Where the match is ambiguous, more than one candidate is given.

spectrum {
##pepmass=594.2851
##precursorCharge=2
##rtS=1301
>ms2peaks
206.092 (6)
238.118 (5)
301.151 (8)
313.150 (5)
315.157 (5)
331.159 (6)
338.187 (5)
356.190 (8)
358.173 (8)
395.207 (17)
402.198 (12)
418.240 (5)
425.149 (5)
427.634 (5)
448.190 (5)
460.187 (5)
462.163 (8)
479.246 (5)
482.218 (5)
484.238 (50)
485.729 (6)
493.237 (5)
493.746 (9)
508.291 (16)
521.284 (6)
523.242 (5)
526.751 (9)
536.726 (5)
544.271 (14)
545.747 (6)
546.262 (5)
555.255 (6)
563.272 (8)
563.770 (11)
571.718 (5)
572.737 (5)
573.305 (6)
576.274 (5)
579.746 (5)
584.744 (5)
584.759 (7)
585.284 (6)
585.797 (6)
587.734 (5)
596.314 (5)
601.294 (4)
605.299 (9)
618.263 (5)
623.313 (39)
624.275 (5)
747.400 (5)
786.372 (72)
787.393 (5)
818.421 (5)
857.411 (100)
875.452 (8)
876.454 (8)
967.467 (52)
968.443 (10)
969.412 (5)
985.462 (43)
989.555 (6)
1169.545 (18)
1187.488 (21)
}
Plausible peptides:
* TTQAYDLGYR [high, 99%]
Modified residues: none; Molecular formula: C52H78N14O18; Monoisotopic mass: 1186.5619 Da; Precursor error: -5.2 ppm; Matched intensity: 59%; Cleavages seen: 7 of 9; From protein: TonB-dependent receptor (CCNA_00210, A0A0H3C4Q2); Protein positions: 596-605; Taxon: Caulobacter vibrioides; Observed mass: 1186.556 Da; Order not fixed by the main ion series: Y9-R10
Fragment annotation: TQA internal = 301.151, b3-18 = 313.150, b3 = 331.159, y2 = 338.187, y3 = 395.207, b4 = 402.198, y8-18^2 = 484.238, y8^2 = 493.237, y4 = 508.291, precursor-18^2 = 585.284, y5-18 = 605.299, y5 = 623.313, y6 = 786.372, y7 = 857.411, y8-18 = 967.467, y8-17 = 968.443, y8 = 985.462

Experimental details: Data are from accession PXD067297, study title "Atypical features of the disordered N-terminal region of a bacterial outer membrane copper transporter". Derived from Caulobacter vibrioides NA1000. Protease: trypsin. Instrument: timsTOF Pro.